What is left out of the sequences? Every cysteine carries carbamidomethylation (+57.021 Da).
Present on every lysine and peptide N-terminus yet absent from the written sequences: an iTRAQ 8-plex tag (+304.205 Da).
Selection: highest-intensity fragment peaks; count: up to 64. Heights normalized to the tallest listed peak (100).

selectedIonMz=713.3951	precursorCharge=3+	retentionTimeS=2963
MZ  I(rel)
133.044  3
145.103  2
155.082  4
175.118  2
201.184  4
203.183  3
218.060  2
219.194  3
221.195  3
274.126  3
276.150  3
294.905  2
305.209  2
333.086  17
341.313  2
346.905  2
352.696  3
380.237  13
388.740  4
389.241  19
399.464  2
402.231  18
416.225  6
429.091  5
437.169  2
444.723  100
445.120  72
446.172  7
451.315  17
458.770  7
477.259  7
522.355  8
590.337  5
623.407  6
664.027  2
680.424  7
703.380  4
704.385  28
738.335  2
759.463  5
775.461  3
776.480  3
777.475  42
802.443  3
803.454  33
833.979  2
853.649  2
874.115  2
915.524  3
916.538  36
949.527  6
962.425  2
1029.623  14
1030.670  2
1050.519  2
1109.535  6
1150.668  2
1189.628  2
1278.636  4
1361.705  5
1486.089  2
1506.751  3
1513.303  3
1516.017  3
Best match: GDINVLLCGDPGTAK - almost certain
Monoisotopic mass: 2137.1663 Da
Explained intensity: 50%
Backbone bonds with an ion: 12 of 14
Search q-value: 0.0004
Marked peaks:
  133.044 imm. C(cam)
  155.082 int. PG
  218.060 int. CG
  274.126 int. LC
  305.209 whole tag
  333.086 int. CGD
  380.237 y(5)-H2O++
  389.241 y(5)++
  446.172 int. LCGD
  451.315 y(1)
  477.259 b(2)
  522.355 y(2)
  590.337 b(3)
  623.407 y(3)
  680.424 y(4)
  704.385 b(4)
  759.463 y(5)-H2O
  775.461 a(5)
  777.475 y(5)
  803.454 b(5)
  916.538 b(6)
  949.527 y(7)
  1029.623 b(7)
  1361.705 b(10)

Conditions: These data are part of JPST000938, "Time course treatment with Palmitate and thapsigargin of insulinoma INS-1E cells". The material is from Rattus rattus. Conditions of this sample: material: INS-1E insulinoma cells; strain: INS-1E. Enzymatic digestion was performed using trypsin. Which instrument and fragmentation? LTQ Orbitrap Velos and HCD.